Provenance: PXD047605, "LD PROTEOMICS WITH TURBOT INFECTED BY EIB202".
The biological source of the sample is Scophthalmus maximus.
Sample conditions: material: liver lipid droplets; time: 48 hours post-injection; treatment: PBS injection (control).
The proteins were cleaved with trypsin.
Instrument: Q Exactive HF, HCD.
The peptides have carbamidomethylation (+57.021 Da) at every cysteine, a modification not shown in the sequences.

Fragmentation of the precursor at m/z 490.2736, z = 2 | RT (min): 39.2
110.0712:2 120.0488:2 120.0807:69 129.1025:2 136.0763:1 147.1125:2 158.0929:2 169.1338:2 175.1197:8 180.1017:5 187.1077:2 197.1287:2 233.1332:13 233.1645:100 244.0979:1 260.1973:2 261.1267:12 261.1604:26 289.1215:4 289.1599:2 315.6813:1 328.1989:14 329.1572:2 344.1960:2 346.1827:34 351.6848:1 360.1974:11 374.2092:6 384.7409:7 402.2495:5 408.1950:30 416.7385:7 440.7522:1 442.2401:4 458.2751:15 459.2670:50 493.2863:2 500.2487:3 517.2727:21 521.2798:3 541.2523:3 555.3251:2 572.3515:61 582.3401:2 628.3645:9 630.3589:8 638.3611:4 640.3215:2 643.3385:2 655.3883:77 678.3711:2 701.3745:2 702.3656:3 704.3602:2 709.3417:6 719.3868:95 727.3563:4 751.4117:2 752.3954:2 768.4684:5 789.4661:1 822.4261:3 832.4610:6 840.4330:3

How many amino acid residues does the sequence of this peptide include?
Peptide length = 8 residues.

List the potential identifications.
FIM[Oxidation]ILGNR
Estimated confidence: high
Close rivals: nothing close

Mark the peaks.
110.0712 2 ?
120.0488 2 ?
120.0807 69 Imm-F
129.1025 2 ?
136.0763 1 ?
147.1125 2 ?
158.0929 2 y1-NH3
169.1338 2 ?
175.1197 8 y1
180.1017 5 ?
187.1077 2 ?
197.1287 2 ?
233.1332 13 int IM[Oxidation]-CO
233.1645 100 a2
244.0979 1 ?
260.1973 2 ?
261.1267 12 int IM[Oxidation]
261.1604 26 b2
289.1215 4 ?
289.1599 2 y2
315.6813 1 ?
328.1989 14 y6-CH4SO++
329.1572 2 y3-NH3
344.1960 2 b3-CH4SO
346.1827 34 y3
351.6848 1 y6-NH3++
360.1974 11 y6++
374.2092 6 int IM[Oxidation]I
384.7409 7 y7-CH4SO++
402.2495 5 ?
408.1950 30 b3
416.7385 7 y7++
440.7522 1 ?
442.2401 4 y4-NH3
458.2751 15 p-CH4SO++
459.2670 50 y4
493.2863 2 a4
500.2487 3 ?
517.2727 21 ?
521.2798 3 b4
541.2523 3 ?
555.3251 2 y5-NH3
572.3515 61 y5
582.3401 2 ?
628.3645 9 ?
630.3589 8 ?
638.3611 4 ?
640.3215 2 ?
643.3385 2 ?
655.3883 77 y6-CH4SO
678.3711 2 ?
701.3745 2 ?
702.3656 3 y6-NH3
704.3602 2 ?
709.3417 6 ?
719.3868 95 y6
727.3563 4 ?
751.4117 2 ?
752.3954 2 ?
768.4684 5 y7-CH4SO
789.4661 1 ?
822.4261 3 ?
832.4610 6 ?
840.4330 3 ?

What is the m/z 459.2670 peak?
m/z 459.2670: y4, the last 4 residues (LGNR), charge 1+.

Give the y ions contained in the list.
y1, y2, y3, y4, y5, y6 and y7.

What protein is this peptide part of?
Annexin (F2P81_007755, A0A6A4T6A8), residues 229 to 236 (not unique: other genes encoding it, 2).